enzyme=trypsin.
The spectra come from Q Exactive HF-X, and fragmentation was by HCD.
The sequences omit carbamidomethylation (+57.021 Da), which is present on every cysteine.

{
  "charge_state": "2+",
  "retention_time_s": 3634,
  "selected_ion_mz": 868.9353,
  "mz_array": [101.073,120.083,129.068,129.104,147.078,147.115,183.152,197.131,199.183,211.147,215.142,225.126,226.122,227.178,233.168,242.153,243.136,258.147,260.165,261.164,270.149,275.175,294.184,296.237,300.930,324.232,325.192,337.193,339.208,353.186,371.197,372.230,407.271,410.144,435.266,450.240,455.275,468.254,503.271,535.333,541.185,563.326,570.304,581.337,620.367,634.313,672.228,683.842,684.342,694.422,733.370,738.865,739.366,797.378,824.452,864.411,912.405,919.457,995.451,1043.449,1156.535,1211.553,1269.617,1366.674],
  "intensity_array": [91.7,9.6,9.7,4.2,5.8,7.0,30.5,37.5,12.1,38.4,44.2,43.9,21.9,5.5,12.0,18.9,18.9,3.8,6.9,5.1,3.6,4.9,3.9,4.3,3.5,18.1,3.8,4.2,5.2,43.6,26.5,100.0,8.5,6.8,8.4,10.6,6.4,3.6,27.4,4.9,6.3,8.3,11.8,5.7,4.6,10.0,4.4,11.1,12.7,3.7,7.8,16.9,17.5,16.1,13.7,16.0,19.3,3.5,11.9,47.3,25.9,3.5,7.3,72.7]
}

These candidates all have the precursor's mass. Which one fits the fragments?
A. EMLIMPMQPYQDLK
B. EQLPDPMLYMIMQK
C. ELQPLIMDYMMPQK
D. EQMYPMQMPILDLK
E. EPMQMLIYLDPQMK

Chosen: C (ELQPLIMDYMMPQK). Tally of matched b and y ions: 1 for A, 7 for B, 17 for C, 1 for D and 2 for E.

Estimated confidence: near certain
Assigned peaks:
  372.230 y3
  101.073 Q immonium
  1366.674 y11
  1043.449 y8
  215.142 a2
  225.126 b2-H2O
  353.186 b3-H2O
  211.147 int(PL)
  183.152 int(PL-CO)
  503.271 y4
  371.197 b3
  1156.535 y9
  226.122 int(QP)
  912.405 y7
  242.153 int(LQ)
  243.136 b2
  324.232 int(PLI)
  739.366 y12-H2O^2+ iso1
  738.865 y12-H2O^2+
  797.378 y6
  684.342 y11^2+ iso1
  199.183 int(LI-CO)
  570.304 int(PLIMD)
  683.842 y11^2+
  450.240 b4-H2O
  634.313 y5
  563.326 b5-H2O
  733.370 int(PLIMDY)
  1269.617 y10
  147.115 y1
  410.144 int(MDY)
  455.275 int(PLIM)
  541.185 int(MDYM)
  581.337 b5
  227.178 int(LI)
  339.208 int(LQP)
  275.175 y2
  129.104 y1-H2O
  258.147 y2-NH3
  694.422 b6
  468.254 b4